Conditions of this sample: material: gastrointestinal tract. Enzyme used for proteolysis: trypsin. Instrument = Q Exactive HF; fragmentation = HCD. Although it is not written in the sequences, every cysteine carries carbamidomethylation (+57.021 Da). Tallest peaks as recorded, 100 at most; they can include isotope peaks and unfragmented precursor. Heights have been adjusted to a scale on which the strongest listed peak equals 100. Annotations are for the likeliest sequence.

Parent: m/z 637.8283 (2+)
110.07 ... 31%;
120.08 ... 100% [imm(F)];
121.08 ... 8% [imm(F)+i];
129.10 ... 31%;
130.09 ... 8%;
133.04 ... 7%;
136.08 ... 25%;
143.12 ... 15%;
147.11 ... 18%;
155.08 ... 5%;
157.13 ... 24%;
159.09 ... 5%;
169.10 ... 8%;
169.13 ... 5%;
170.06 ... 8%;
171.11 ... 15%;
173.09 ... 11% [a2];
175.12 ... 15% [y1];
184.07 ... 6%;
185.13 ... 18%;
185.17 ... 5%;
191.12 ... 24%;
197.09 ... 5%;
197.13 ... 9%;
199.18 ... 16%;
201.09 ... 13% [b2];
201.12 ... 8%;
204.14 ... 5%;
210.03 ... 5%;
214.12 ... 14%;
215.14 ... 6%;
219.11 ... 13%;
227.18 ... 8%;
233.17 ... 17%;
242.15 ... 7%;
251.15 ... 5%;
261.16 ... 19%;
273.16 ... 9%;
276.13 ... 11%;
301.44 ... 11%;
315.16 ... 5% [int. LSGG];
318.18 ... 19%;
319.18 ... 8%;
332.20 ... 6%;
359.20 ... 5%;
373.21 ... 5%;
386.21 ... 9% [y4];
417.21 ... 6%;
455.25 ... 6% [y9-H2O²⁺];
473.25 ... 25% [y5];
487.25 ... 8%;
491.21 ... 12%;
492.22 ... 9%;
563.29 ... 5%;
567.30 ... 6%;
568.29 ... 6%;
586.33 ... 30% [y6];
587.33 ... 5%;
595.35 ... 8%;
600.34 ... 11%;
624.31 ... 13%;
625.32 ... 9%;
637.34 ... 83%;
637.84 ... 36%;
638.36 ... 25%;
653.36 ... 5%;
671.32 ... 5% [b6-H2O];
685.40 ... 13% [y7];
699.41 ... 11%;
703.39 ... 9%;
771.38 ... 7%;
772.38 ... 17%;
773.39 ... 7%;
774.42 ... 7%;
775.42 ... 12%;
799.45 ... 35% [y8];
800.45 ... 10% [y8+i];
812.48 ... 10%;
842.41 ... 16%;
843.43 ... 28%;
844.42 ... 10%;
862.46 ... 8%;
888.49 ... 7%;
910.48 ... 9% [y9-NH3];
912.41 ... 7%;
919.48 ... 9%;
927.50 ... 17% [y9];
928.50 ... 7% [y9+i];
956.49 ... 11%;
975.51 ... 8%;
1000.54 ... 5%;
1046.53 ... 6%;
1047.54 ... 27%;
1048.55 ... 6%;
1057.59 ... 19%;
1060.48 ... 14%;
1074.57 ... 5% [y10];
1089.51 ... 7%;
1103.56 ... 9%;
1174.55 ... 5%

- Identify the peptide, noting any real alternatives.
  EAFQNVLSGGPR (confidence 0.99)
Probable second peptide in the scan: AFGSTIVINPEK, 2+, precursor 638.35. Ions: y1 147.11, b2 219.11, b3 276.13, y3 373.21, y4 487.25, y5 600.34, y6 699.41, y7 812.48, b10 1000.54, y10 1057.59